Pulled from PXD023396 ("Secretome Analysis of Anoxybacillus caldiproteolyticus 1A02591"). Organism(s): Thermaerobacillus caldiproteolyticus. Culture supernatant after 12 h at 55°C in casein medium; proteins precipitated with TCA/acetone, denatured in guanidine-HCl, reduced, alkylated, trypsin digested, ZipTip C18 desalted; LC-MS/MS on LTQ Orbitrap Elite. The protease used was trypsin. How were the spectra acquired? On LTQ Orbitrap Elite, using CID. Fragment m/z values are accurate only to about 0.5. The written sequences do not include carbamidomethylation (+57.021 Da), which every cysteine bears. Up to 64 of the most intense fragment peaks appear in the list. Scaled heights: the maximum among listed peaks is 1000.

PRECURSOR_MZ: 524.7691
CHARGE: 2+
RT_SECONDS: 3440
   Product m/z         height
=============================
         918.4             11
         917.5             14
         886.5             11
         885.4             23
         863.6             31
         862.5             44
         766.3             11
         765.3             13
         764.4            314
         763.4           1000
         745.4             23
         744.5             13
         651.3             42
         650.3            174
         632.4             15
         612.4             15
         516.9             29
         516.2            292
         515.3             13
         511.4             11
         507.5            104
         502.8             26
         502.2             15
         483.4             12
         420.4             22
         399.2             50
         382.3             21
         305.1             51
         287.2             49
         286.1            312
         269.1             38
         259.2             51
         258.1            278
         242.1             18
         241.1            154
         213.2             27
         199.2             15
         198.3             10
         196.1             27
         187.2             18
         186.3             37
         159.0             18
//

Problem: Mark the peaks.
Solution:
| m/z | ion |
|---|---|
| 305.1 | y3 +GTK |
| 650.3 | y6 +ETD |
| 763.4 | y7 +I |
| 862.5 | y8 +V |
| 286.1 | b2 +WV |
| 399.2 | b3 +I |
| 745.4 | y7-H2O |
| 269.1 | b2-NH3 |
| 885.4 | b8-NH3 |
| 258.1 | a2 |
| 651.3 | y6 13C |
| 764.4 | y7 13C |
| 863.6 | y8 13C |
| 886.5 | b8-NH3 13C |

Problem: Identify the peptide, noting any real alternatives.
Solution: WVIETDGTK
Estimated probability: 0.99
Next best: none

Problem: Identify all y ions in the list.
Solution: y3, y6, y7 and y8.

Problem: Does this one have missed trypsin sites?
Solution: No, none.

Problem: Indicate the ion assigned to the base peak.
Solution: m/z 763.4 is y7: the last 7 residues (IETDGTK), charge 1+.